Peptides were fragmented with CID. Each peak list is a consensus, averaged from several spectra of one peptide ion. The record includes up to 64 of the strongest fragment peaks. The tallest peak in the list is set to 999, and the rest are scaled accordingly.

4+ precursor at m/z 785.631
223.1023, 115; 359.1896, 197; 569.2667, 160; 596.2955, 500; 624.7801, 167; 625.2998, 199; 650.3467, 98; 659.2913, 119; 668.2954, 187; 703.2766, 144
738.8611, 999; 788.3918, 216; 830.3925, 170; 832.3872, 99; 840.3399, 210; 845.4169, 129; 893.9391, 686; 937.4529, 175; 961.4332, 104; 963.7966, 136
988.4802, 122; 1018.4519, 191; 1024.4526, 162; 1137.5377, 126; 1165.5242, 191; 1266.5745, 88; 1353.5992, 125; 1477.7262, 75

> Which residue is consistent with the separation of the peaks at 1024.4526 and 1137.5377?
The gap comes to 113.0851. The residue that fits is leucine or isoleucine (L/I), residue mass 113.0841.

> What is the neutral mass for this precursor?
That works out to 3138.495 Da: (m/z − 1.00728) × 4.

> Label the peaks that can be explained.
| m/z | ion |
|---|---|
| 359.19 | y3 |
| 703.28 | y6 |
| 840.34 | y7 |
| 1024.45 | y9 |
| 1137.54 | y10 |
| 569.27 | y10(2+) |
| 738.86 | y13(2+) |
| 788.39 | y14(2+) |
| 845.42 | y15(2+) |
| 893.94 | y16(2+) |
| 596.30 | y16(3+) |
| 937.45 | y17(2+) |
| 625.30 | y17(3+) |
| 963.80 | y26(3+) |
| 830.39 | b7 |
| 961.43 | b8 |
| 1018.45 | b9 |
| 1165.52 | b10 |
| 1266.57 | b11 |
| 1353.60 | b12 |
| 832.39 | b15(2+) |
| 624.78 | b11-H2O(2+) |
| 668.30 | b12-H2O(2+) |
| 223.10 | a2 |
| 650.35 | internal PNVPEL |

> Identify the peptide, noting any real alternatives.
  SYSILHEMGFTSPNVPELLAIHDNDPDK (very strong, 99%)

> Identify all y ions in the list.
y3, y6, y7, y9, y10, y13, y14, y15, y16, y17 and y26.

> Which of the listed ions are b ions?
b7, b8, b9, b10, b11, b12 and b15.

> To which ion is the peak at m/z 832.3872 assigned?
The peak at m/z 832.3872 is the ion b15(2+), which here means the first 15 residues (SYSILHEMGFTSPNV), charge 2+.

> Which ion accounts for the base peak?
The peak at m/z 738.8611 is assigned to y13(2+), which represents the last 13 residues (PELLAIHDNDPDK), charge 2+.